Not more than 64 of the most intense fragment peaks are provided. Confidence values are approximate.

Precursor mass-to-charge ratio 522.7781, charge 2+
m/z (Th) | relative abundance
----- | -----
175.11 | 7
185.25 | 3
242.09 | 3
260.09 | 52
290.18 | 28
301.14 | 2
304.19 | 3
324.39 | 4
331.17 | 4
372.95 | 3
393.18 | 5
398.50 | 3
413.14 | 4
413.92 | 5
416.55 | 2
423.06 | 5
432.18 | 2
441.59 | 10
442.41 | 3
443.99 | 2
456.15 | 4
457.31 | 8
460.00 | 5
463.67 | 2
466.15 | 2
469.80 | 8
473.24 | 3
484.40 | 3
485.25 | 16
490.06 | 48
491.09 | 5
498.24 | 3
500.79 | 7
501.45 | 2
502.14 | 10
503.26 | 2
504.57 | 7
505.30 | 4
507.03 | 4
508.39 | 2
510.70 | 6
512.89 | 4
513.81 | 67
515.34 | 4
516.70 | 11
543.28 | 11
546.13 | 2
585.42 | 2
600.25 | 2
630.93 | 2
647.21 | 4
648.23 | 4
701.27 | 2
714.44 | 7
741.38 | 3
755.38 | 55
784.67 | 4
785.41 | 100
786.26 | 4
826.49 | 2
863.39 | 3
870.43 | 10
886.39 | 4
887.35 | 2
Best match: [+229.1629]-ALEPDDR (confidence 85%)
Modified residues: a TMT 6/10/11-plex tag on the N-terminus
Calculated mass: 1043.5450 Da
Intensity explained: 35%
Bond coverage: 4 of 6
Measured neutral mass: 1043.542 Da
Stretches of unproven order: L2-E3, P4-D5
Annotated peaks: 175.11 y1, 290.18 y2, 301.14 b1, 485.25 y4-NH3, 502.14 y4, 503.26 y4 13C, 513.81 parent-H2O 2+, 515.34 a3, 543.28 b3, 755.38 b5, 870.43 b6

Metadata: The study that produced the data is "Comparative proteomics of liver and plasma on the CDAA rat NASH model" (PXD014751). Sample organism: Rattus norvegicus. Digestion was done with trypsin. MS2 spectra: CID, acquired on Orbitrap Fusion Lumos. Fragment m/z values are accurate only to about 0.5.